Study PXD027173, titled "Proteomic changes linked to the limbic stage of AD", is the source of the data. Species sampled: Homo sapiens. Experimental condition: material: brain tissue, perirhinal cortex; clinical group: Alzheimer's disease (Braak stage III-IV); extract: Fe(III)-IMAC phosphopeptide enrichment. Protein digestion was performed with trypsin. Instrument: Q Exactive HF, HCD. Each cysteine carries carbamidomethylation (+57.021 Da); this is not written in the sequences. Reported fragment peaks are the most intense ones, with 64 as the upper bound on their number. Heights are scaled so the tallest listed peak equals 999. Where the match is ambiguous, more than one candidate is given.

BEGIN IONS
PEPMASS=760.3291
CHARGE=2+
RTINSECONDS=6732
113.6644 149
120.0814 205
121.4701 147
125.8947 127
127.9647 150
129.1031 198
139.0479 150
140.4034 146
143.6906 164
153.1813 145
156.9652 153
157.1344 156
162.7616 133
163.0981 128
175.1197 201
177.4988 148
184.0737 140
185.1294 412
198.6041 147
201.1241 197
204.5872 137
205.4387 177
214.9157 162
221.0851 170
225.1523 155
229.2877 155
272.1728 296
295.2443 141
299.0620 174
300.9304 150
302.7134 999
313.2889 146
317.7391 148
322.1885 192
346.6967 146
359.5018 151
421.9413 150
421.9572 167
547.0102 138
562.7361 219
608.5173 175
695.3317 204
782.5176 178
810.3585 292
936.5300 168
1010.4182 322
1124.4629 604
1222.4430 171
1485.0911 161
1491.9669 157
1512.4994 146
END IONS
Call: ALINS(ph)MDQNMFR (secure)
Mods: phosphorylation on S5 | Chemical formula: C60H99N18O22PS2 | Error: +5.0 ppm | Intensity explained: 29% | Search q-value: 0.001
Peak assignments: {"y1": 175.1197, "y2": 322.1885, "y5": 695.3317, "y6": 810.3585, "y9": 1222.4430, "b2": 185.1294, "y8-H3PO4": 1010.4182, "y9-H3PO4": 1124.4629, "y9-H3PO4²⁺": 562.7361, "a2": 157.1344, "Imm-F": 120.0814}